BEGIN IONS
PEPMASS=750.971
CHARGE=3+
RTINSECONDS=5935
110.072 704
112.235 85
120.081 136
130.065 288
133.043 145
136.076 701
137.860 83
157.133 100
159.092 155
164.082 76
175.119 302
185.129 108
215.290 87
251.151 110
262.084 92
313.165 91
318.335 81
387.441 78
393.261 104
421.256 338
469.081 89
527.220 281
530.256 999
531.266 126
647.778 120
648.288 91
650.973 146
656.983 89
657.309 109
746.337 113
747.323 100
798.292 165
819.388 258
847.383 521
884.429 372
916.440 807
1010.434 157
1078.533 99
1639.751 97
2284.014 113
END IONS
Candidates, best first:
1. NPDNDGQGPWC(+57.02)YTTDPEER (prob. 0.90)
PTMs: carbamidomethylation on C11
Calculated mass: 2249.8920 Da
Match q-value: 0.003
Peaks accounted for: 175.12 = y1+ +R; 530.26 = y4+ +PEE; 746.34 = y6+ +TD; 847.38 = y7+ +T; 1010.43 = y8+ +Y; 798.29 = b8+; 133.04 = Imm-C(cam); 136.08 = Imm-Y; 159.09 = Imm-W

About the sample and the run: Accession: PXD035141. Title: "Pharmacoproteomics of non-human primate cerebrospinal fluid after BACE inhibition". This one is from Macaca mulatta. Proteolysis was carried out with trypsin. MS instrument: Q Exactive | fragmentation: HCD.